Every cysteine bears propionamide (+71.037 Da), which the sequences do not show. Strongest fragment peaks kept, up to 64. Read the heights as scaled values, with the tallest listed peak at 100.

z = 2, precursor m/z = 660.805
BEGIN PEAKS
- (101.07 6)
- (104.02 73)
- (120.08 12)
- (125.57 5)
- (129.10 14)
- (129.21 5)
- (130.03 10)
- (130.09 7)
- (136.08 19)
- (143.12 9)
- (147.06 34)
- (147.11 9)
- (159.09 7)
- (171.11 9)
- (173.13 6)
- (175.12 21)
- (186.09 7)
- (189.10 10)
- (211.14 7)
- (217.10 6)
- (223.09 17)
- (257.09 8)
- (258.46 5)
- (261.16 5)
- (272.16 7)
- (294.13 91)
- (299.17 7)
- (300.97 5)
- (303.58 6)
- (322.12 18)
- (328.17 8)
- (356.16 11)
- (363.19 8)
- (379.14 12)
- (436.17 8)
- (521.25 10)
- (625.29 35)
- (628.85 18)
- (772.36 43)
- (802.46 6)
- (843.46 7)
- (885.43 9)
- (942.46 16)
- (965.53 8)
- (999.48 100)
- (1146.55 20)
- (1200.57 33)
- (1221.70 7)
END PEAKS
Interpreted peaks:
120.08: imm. F
136.08: imm. Y
143.12: internal-GL-CO
147.06: a1
171.11: internal-GL
175.12: y1
294.13: a2
322.12: b2
379.14: b3
436.17: b4
625.29: y5
772.36: y6
885.43: y7
942.46: y8
999.48: y9
1146.55: y10
Best match: CFGGLFGYTER
Probability: 99%
Intensity explained: 57%; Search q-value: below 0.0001; From protein: Epoxide hydrolase 1 (EPHX1, A0A3Q1M9R4); Protein's organism: Bos taurus; Neutral mass: 1319.595 Da; Order not fixed by the main ion series: G7-E10

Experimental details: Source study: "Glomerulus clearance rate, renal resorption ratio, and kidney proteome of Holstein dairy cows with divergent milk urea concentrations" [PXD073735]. The sample was sourced from Bos taurus. Experimental condition: strain: German Holstein; material: kidney cortex and medulla; medium: total mixed ration, 15% crude protein. Digestion enzyme: trypsin. The mass spectrometer used for acquisition was Q Exactive HF.